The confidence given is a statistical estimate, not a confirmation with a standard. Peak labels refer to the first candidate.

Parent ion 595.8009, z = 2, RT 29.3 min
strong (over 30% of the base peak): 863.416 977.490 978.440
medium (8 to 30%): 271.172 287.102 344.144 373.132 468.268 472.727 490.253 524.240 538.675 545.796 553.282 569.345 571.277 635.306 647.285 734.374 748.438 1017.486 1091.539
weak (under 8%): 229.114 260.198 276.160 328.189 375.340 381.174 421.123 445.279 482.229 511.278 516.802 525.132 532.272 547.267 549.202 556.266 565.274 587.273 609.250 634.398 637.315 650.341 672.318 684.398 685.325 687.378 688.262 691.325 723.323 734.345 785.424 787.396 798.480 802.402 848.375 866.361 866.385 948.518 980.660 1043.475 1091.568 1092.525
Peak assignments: 260.198 = y2 | 328.189 = b3 | 344.144 = internal-DEV | 635.306 = y5 | 734.374 = y6 | 863.416 = y7 | 978.440 = y8 | 1091.539 = y9
Matches:
  VLDEVDEMLK: 99%
Mods: none
Calculated monoisotopic mass: 1189.5900 Da
Precursor error: -2.3 ppm
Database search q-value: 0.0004
Order not shown by the fragments: D6-M8, L9-K10

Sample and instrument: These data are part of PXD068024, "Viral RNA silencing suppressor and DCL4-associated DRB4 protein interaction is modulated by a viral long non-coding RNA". The sample is from Nicotiana benthamiana. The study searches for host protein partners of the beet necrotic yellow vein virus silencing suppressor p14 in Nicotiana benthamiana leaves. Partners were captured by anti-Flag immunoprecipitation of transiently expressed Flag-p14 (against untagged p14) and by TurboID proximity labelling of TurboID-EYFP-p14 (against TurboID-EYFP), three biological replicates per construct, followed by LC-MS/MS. Sample details: material: leaf; treatment: TurboID-EYFP-p14 (bait); extract: streptavidin enrichment of biotinylated proteins; dose: 200 µM biotin; time: 40 h post-infiltration plus 6 h biotin; method: timsTOF Pro 2, DDA. Digestion protease: trypsin.